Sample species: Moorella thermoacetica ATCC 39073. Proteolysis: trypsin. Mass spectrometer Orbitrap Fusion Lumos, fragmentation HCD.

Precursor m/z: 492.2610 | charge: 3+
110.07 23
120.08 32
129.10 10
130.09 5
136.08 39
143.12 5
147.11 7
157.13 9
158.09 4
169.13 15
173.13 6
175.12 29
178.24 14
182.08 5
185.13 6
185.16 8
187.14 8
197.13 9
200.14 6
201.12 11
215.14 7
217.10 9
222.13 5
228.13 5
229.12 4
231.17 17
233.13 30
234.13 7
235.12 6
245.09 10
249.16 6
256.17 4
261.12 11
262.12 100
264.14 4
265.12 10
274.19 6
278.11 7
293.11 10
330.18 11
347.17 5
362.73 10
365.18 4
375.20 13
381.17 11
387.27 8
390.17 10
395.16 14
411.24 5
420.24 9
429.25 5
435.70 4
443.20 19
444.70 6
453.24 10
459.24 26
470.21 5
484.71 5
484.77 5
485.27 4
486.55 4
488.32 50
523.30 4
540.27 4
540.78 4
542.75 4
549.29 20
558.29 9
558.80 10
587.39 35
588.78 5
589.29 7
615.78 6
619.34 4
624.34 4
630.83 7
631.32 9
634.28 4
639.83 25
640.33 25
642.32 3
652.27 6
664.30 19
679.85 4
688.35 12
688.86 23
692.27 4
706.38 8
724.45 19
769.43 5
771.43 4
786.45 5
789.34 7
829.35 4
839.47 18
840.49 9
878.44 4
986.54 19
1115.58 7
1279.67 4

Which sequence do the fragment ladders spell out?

At charge 3+, a precursor m/z of 492.2610 gives a neutral mass of 1473.761 Da.

y series, read from the C-terminus, starting from water plus a proton (19.018):
y1 175.12: +156.10 = R
y2 274.19: +99.07 = V
y3 387.27: +113.08 = L/I
y4 488.32: +101.05 = T
y5 587.39: +99.07 = V
y6 724.45: +137.06 = H
y7 839.47: +115.02 = a mass that would fit D
y8 986.54: +147.07 = F
y9 1115.58: +129.04 = E
Gap between the last y ion and the whole peptide (MH+): 359.19 = a gap, left open

Result: <359.19>EF<115.02>HVTLVR, incomplete where a mass is shown. I and L are not distinguished.

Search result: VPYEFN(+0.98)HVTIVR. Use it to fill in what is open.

The gap of 359.19 is VPY, calculated 359.185.
The gap of 115.02 is N(+0.98), calculated 115.027.
Total: 1473.762 Da calculated, 1473.761 Da from the precursor.

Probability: 99%
Marked peaks: 175.12 -> y1; 274.19 -> y2; 387.27 -> y3; 488.32 -> y4; 587.39 -> y5; 724.45 -> y6; 362.73 -> y6 2+; 839.47 -> y7; 420.24 -> y7 2+; 986.54 -> y8; 1115.58 -> y9; 558.29 -> y9 2+; 639.83 -> y10 2+; 688.35 -> y11 2+; 459.24 -> y11 3+; 197.13 -> b2; 444.70 -> b7 2+; 158.09 -> y1-NH3; 411.24 -> y7-H2O 2+; 484.77 -> y8-H2O 2+; 549.29 -> y9-H2O 2+; 630.83 -> y10-H2O 2+; 642.32 -> b11-NH3 2+; 169.13 -> a2; 390.17 -> int. PYE; 110.07 -> imm. H; 120.08 -> imm. F; 136.08 -> imm. Y; 558.80 -> y9 2+ M+1; 631.32 -> y10-H2O 2+ M+1; 640.33 -> y10 2+ M+1